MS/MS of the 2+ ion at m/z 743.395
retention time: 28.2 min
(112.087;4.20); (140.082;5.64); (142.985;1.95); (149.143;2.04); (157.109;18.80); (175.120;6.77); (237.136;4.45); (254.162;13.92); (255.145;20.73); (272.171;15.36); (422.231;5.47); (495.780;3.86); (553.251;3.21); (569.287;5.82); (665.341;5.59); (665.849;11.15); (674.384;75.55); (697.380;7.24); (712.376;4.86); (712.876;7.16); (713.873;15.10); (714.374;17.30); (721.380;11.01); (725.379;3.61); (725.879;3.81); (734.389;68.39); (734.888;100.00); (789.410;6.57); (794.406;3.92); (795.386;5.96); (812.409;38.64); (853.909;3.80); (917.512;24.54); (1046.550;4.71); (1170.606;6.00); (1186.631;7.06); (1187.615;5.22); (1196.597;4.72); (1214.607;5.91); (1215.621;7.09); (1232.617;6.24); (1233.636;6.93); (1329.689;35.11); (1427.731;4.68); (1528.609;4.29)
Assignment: RPWEKN[+0.9840]STTLPR, confident, 99%
Molecular formula: C65H104N20O20; Theoretical neutral mass: 1484.7736 Da; Backbone bonds with an ion: 8 of 11; Source protein: Vasodilator-stimulated phosphoprotein (VASP, P50552); Stretches of unproven order: S7-L10
Peak labels:
  734.888 p-NH3++
  674.384 y6
  734.389 p-H2O++
  812.409 b6
  1329.689 y11
  917.512 y8
  255.145 y2-NH3
  157.109 y1-H2O
  272.171 y2
  254.162 b2
  697.380 b5
  1215.621 y10-NH3
  1186.631 a10
  175.120 y1
  789.410 y7
  1232.617 y10
  795.386 b6-NH3
  1214.607 b10
  569.287 b4
  665.341 y11++
  422.231 b3-H2O
  1196.597 b10-H2O
  1046.550 y9
  237.136 b2-NH3
  112.087 imm R-NH3
  794.406 b6-H2O

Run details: This one is from Homo sapiens. Protease: trypsin. Peptides were fragmented with HCD.